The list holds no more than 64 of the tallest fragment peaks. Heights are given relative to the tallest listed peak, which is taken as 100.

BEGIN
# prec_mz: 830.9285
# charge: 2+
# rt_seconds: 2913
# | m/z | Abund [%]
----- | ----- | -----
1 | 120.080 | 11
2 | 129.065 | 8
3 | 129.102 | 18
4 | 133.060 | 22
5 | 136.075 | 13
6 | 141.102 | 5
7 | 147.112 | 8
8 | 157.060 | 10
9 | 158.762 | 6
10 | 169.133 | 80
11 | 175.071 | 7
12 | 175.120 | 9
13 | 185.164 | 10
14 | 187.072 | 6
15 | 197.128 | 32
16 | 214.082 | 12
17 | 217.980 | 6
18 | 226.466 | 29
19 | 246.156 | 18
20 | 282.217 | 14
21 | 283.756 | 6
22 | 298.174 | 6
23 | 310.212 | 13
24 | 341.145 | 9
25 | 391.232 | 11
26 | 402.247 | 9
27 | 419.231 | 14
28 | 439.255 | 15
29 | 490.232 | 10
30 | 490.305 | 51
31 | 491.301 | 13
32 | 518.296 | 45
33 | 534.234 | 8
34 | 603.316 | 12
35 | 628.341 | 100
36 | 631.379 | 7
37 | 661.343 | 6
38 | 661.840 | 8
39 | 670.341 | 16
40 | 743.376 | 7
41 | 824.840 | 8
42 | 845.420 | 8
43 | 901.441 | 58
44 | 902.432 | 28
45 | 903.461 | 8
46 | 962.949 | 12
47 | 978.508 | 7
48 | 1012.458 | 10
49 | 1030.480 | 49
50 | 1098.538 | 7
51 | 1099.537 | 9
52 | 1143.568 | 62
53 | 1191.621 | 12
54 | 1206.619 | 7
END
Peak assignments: 175.120 -> y_1 +R, 246.156 -> y_2 +A, 402.247 -> y_4 +GV, 628.341 -> y_6 +PE, 743.376 -> y_7 +D, 901.441 -> y_9 +GT, 1030.480 -> y_10 +E, 1143.568 -> y_11 +L, 670.341 -> y_13++ +PV, 419.231 -> b_4, 518.296 -> b_5 +V, 631.379 -> b_6 +L, 1012.458 -> y_10-H2O, 661.343 -> y_13-H2O++, 661.840 -> y_13-NH3++, 391.232 -> a_4, 490.305 -> a_5, 169.133 -> int. PV-CO, 187.072 -> int. EG, 197.128 -> int. PV, 310.212 -> int. IPV, 439.255 -> int. PVLE
Putative peptide: [Gln->pyro-Glu]-QPIPVLEGTDPEGVAR, 99%
Modifications: cyclisation to pyroglutamate on the N-terminus; Error: -2.6 ppm; Matched intensity: 64%; Bonds covered: 10 of 15; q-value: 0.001

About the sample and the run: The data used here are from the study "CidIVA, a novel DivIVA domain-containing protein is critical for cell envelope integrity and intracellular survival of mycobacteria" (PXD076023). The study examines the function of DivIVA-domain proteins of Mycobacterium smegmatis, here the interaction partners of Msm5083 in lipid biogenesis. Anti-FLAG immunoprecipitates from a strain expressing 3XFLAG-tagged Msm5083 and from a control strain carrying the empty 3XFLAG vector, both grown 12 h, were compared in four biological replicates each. Digestion: trypsin. The fragmentation method was HCD, and the measurements were made on orbitrap.